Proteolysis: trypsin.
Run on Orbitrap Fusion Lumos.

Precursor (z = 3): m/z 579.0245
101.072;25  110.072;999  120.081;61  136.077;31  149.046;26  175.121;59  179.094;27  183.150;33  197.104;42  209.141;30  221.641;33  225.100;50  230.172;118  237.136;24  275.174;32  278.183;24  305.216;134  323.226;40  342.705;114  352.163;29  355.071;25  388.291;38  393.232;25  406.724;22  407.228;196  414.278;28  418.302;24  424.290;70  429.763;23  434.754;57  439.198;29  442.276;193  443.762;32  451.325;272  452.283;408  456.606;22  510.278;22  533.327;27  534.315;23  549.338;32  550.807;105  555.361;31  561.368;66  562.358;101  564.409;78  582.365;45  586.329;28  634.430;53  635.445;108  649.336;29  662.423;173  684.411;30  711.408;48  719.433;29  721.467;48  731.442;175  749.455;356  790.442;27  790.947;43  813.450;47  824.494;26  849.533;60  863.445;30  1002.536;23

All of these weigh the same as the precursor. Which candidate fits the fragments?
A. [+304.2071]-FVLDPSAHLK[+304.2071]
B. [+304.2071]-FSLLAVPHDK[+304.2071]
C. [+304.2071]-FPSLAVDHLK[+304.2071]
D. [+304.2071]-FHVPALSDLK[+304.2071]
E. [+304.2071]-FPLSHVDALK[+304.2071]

Final answer: E, [+304.2071]-FPLSHVDALK[+304.2071]. Matched b and y ions by option: 4 for A, 2 for B, 6 for C, 5 for D and 11 for E.

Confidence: 0.90
Assigned peaks: 110.072 (imm. H), 120.081 (imm. F), 197.104 (internal-SH-CO), 209.141 (internal-HV-CO), 225.100 (internal-SH), 237.136 (internal-HV), 305.216 (whole tag), 352.163 (internal-HVD), 424.290 (a1+), 434.754 (b5-H2O++), 439.198 (internal-SHVD), 443.762 (b5++), 451.325 (y1+), 452.283 (b1+), 549.338 (b2+), 550.807 (b7++), 564.409 (y2+), 586.329 (b8++), 634.430 (a3+), 635.445 (y3+), 649.336 (internal-PLSHVD), 662.423 (b3+), 731.442 (b4-H2O+), 749.455 (b4+), 849.533 (y5+)